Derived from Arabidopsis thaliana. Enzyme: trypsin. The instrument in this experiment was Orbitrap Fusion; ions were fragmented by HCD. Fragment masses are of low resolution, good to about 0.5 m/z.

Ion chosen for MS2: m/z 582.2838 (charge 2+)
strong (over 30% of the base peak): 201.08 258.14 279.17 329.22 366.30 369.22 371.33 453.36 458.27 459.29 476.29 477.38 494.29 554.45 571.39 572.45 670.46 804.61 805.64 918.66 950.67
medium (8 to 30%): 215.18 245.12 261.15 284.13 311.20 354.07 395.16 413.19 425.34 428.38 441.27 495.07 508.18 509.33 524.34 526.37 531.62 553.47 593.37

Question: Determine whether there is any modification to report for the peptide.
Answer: Yes, this peptide carries oxidation on M10.

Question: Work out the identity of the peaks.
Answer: 201.08 is b2; 261.15 is y2-H2O; 279.17 is y2; 311.20 is b3-H2O; 329.22 is b3; 366.30 is y3; 441.27 is b4-NH3; 458.27 is b4; 494.29 is y4; 571.39 is b5; 593.37 is y5; 670.46 is b6

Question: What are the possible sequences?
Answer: AEQELVQSLM(ox) (99%)

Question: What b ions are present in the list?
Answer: b2, b3, b4, b5 and b6.

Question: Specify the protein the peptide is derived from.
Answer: ATP-dependent RNA helicase DEAH11, chloroplastic (At4g01020, P0CE10), residues 1461 to 1470; number of other genes with the same peptide: 3.

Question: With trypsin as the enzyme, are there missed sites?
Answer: No missed cleavages.

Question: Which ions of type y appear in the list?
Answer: y2, y3, y4 and y5.